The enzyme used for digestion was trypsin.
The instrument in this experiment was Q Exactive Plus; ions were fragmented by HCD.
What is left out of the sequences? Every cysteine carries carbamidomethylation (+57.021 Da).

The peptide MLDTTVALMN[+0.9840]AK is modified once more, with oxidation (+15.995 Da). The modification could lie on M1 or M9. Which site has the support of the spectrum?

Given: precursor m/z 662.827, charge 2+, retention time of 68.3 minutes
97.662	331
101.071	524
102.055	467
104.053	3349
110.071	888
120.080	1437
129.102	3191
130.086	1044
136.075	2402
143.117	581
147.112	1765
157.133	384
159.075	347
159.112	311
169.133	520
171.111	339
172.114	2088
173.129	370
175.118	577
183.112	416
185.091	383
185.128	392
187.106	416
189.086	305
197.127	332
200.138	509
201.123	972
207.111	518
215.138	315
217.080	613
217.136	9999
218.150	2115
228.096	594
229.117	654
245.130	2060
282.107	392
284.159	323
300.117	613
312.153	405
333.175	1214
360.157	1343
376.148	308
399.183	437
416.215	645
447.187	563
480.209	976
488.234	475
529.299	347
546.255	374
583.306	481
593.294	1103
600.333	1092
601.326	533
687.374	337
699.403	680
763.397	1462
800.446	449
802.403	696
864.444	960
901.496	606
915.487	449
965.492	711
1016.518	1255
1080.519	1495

The evidence from b2 at 245.130, y7 at 763.397 and y10 at 1080.519 fits M9 and not M1. The residue carrying it is M9: MLDTTVALM[+15.9949]N[+0.9840]AK.

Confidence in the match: secure, 99%
Assigned peaks: 104.053 -> imm(M), 129.102 -> y1-H2O, 130.086 -> y1-NH3, 143.117 -> int(VA-CO), 147.112 -> y1, 157.133 -> int(AL-CO), 171.111 -> int(VA), 185.128 -> int(AL), 189.086 -> int(DT-CO), 200.138 -> y2-H2O, 201.123 -> y2-NH3, 217.080 -> int(DT), 217.136 -> a2, 218.150 -> y2, 229.117 -> int(LD), 245.130 -> b2, 333.175 -> y3, 360.157 -> b3, 376.148 -> int(LM[+15.9949]N[+0.9840]), 447.187 -> int(ALM[+15.9949]N[+0.9840]), 480.209 -> y4, 593.294 -> y5, 600.333 -> y6-CH4SO, 699.403 -> y7-CH4SO, 763.397 -> y7, 800.446 -> y8-CH4SO, 864.444 -> y8, 901.496 -> y9-CH4SO, 965.492 -> y9, 1016.518 -> y10-CH4SO, 1080.519 -> y10